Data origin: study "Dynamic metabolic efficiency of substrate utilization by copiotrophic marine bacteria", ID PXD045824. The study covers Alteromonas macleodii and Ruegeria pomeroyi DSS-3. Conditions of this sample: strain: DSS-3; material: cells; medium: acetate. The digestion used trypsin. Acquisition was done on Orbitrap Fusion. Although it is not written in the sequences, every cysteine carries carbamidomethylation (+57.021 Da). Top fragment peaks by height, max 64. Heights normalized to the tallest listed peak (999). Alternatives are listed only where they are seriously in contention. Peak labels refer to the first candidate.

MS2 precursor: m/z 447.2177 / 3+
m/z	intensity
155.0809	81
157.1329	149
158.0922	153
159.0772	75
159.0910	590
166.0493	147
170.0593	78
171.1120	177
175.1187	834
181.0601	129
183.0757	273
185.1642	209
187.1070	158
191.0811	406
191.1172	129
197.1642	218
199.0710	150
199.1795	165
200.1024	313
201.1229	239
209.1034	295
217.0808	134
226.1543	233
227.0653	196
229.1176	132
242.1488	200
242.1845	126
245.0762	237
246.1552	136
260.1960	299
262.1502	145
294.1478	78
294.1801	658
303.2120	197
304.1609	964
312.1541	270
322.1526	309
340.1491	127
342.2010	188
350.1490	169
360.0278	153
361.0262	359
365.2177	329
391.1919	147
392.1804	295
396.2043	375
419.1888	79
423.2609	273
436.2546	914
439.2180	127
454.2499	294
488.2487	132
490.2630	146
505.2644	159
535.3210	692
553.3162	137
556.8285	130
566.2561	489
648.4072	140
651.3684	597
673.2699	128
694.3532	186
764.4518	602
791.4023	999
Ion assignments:
175.1187  y1 +R
304.1609  y2 +E
419.1888  y3 +D
566.2561  y4 +F
694.3532  y5 +K
791.4023  y6 +P
396.2043  y6^2
200.1024  b2 +AQ
158.0922  y1-NH3
183.0757  b2-NH3
488.2487  internal PKFD
159.0910  immonium W
Peptide: AQYWPKFDER, 99%
Monoisotopic mass: 1338.6357 Da
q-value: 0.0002
From protein: Oligopeptide/dipeptide ABC transporter, periplasmic substrate-binding protein (SPO3774, Q5LLZ1)
Residues: 395-404
Likely co-fragmented peptide: EDIVAAFK (2+, m/z 446.74): b2 245.0762, y2 294.1801, y3 365.2177, y4 436.2546, y5 535.3210, y6 648.4072